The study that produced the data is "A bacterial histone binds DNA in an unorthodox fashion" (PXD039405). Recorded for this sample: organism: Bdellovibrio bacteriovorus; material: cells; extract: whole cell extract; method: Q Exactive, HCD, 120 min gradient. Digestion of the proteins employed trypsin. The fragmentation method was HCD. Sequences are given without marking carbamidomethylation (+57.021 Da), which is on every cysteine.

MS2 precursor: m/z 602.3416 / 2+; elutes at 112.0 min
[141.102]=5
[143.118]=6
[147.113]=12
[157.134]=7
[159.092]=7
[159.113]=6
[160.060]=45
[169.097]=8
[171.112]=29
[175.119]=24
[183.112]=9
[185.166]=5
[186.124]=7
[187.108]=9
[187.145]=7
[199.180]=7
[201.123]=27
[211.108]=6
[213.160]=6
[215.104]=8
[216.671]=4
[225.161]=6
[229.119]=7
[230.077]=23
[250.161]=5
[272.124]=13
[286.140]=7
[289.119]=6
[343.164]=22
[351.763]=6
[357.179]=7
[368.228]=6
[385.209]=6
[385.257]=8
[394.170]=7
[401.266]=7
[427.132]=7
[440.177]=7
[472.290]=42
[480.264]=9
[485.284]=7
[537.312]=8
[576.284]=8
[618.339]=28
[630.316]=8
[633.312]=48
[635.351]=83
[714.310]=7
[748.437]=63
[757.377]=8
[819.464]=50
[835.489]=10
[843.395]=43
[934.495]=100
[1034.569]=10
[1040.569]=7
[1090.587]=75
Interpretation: IGVDALYSPIR (99%)
Theoretical neutral mass: 1202.6659 Da
Backbone bonds with an ion: 9 of 10
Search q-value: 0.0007
Precursor neutral mass: 1202.669 Da
Order taken from the database: P9-I10
Peak assignments:
- 143.118: a2
- 171.112: b2
- 175.119: y1
- 187.108: int(VD-CO)
- 215.104: int(VD)
- 272.124: int(GVD)
- 286.140: int(VDA)
- 343.164: int(GVDA)
- 368.228: y3-NH3
- 385.209: b4
- 385.257: y3
- 472.290: y4
- 635.351: y5
- 748.437: y6
- 819.464: y7
- 934.495: y8
- 1090.587: y10